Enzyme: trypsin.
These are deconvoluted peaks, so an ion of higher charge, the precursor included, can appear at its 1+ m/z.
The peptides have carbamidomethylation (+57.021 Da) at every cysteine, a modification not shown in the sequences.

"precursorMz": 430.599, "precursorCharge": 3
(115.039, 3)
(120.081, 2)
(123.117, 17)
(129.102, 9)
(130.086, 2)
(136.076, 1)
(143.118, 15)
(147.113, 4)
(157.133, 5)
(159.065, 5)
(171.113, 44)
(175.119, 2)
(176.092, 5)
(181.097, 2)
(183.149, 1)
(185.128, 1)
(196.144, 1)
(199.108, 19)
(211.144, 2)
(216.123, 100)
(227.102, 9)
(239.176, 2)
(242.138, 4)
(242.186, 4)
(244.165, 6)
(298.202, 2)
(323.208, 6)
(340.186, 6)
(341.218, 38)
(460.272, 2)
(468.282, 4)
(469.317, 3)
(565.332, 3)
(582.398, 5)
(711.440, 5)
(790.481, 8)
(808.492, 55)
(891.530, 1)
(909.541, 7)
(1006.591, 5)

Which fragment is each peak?
129.102 -> y1-H2O, 130.086 -> y1-NH3, 143.118 -> a2, 147.113 -> y1, 157.133 -> internal-AI-CO, 171.113 -> b2, 181.097 -> internal-PT-H2O, 183.149 -> internal-IP-CO, 185.128 -> internal-AI, 199.108 -> internal-PT, 211.144 -> internal-IP, 227.102 -> internal-PE, 242.186 -> internal-LK, 244.165 -> y2, 323.208 -> y3-H2O, 340.186 -> internal-PEL, 341.218 -> y3, 468.282 -> internal-PELK, 469.317 -> y4, 565.332 -> internal-PELKP, 582.398 -> y5, 711.440 -> y6, 790.481 -> y7-H2O, 808.492 -> y7, 891.530 -> y8-H2O, 909.541 -> y8, 1006.591 -> y9

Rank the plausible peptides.
VAIPTPELKPPK
Chance of being right: 99%

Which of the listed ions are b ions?
b2.

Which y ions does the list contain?
y1, y2, y3, y4, y5, y6, y7, y8 and y9.